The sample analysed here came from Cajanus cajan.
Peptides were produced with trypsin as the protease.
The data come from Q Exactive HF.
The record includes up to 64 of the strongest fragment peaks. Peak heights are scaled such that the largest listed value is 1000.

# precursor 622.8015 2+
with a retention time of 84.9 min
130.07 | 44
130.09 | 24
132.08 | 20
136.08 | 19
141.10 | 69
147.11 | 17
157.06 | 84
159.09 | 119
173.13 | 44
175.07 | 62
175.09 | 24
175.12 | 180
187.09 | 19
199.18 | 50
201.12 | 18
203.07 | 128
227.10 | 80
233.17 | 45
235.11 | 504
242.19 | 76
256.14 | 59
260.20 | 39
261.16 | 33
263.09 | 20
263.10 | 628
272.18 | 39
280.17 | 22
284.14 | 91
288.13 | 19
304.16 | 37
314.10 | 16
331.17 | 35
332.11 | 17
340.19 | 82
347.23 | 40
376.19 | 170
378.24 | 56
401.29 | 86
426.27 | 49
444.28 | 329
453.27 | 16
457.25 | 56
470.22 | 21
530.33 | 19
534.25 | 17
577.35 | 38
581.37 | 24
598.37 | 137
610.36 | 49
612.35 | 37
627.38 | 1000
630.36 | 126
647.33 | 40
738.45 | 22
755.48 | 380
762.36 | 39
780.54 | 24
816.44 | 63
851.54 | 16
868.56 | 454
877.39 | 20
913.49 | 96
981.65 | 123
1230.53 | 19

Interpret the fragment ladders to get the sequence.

The precursor m/z of 622.8015 at charge 2+ translates to a neutral mass of 1243.588 Da.

y series, C-terminal residue first, counted from water plus a proton (19.018):
y1 147.11: +128.09 = K
y2 260.20: +113.09 = L/I
y3 347.23: +87.03 = S
y4 444.28: +97.05 = P
y5 630.36: +186.08 = W
y6 816.44: +186.08 = W
y7 913.49: +97.05 = P
Delta mass, final y ion to intact peptide (MH+): 331.11 = a stretch of undetermined residues

b series (read from the N-terminus; start 1.007, a proton):
b2 203.07: +202.06 = a gap that may be A + M, or D + S (this step gives no order)
b3 332.11: +129.04 = E

From these steps alone: [gap 202.06]EPWWPSLK. L = Leu or Ile.

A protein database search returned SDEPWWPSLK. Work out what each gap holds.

202.06: SD, 202.059 by calculation
Whole peptide: calculated 1243.587 Da, measured 1243.588.

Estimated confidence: 0.99
Explained peaks: 130.09 y1-NH3, 147.11 y1, 159.09 W immonium, 175.07 a2, 203.07 b2, 242.19 y2-H2O, 260.20 y2, 314.10 b3-H2O, 332.11 b3, 347.23 y3, 426.27 y4-H2O, 444.28 y4, 457.25 y7(2+), 612.35 y5-H2O, 630.36 y5, 816.44 y6, 913.49 y7
Likely interfering peptide: DFLLKPELLR (2+), giving 175.12 y1, 263.10 b2, 376.19 b3, 401.29 y3, 530.33 y4, 627.38 y5, 755.48 y6, 868.56 y7, 981.65 y8